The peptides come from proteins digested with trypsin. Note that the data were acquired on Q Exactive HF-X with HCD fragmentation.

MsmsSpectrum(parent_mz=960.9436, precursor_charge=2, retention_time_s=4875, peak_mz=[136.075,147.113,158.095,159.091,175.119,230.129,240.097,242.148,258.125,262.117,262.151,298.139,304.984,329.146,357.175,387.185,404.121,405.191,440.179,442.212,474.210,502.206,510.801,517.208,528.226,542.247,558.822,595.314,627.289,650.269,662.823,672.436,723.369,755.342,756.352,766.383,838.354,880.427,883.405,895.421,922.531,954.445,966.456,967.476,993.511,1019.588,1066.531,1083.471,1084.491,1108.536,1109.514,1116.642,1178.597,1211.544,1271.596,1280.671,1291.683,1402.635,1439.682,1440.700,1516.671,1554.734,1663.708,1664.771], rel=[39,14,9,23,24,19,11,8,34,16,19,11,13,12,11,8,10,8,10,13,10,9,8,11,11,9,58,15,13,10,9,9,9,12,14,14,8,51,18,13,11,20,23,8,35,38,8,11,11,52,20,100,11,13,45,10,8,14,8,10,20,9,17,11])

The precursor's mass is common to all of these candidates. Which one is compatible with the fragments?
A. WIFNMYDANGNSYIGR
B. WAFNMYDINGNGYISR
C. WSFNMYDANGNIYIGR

Chosen: B (WAFNMYDINGNGYISR).

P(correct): 99%
Identified fragments: immonium Y at 136.075; y1-NH3 at 158.095; immonium W at 159.091; y1 at 175.119; a2 at 230.129; b2 at 258.125; internal-FN at 262.117; y2 at 262.151; b3-H2O at 387.185; b3 at 405.191; b4-NH3 at 502.206; y5 at 595.314; y11-H2O++ at 627.289; b5 at 650.269; y7 at 766.383; y8 at 880.427; y9 at 993.511; y10 at 1108.536; y11 at 1271.596; y12 at 1402.635; y13 at 1516.671